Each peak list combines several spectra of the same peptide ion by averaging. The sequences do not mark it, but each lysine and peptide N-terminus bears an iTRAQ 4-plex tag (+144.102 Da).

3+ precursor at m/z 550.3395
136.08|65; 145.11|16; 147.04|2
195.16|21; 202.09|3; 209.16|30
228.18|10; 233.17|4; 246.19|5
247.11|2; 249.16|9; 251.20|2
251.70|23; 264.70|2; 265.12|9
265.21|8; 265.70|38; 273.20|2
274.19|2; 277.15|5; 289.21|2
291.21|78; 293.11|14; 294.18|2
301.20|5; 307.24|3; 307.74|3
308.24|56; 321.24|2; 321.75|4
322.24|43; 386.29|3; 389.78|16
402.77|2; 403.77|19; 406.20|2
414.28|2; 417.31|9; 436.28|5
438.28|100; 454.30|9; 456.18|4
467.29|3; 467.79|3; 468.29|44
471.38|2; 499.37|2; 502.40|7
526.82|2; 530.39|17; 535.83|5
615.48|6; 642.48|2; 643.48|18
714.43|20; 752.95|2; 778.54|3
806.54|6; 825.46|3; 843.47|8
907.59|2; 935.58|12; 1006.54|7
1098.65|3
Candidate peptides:
#1 KLIYEYLFK 99%
Modified residues: only the fixed ones
Molecular formula: C74[13C]9H129N14[15N]3O17
Monoisotopic mass: 1647.9965 Da
Bond coverage: 8 of 8
Order taken from the database: none
Interpreted peaks: 136.08 Y immonium | 145.11 tag ion | 209.16 b1(2+) | 249.16 int IY-CO | 265.12 int YE-CO | 265.70 b2(2+) | 273.20 y1-H2O | 274.19 y1-NH3 | 277.15 int IY | 291.21 y1 | 293.11 int YE | 322.24 b3(2+) | 403.77 b4(2+) | 406.20 int IYE | 417.31 b1 | 438.28 y2 | 456.18 int YEY | 468.29 b5(2+) | 502.40 a2 | 530.39 b2 | 615.48 a3 | 643.48 b3 | 714.43 y4 | 778.54 a4 | 806.54 b4 | 825.46 y5-H2O | 843.47 y5 | 907.59 a5 | 935.58 b5 | 1006.54 y6 | 1098.65 b6

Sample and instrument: Source organism: Plasmodium falciparum. Fragmented using HCD.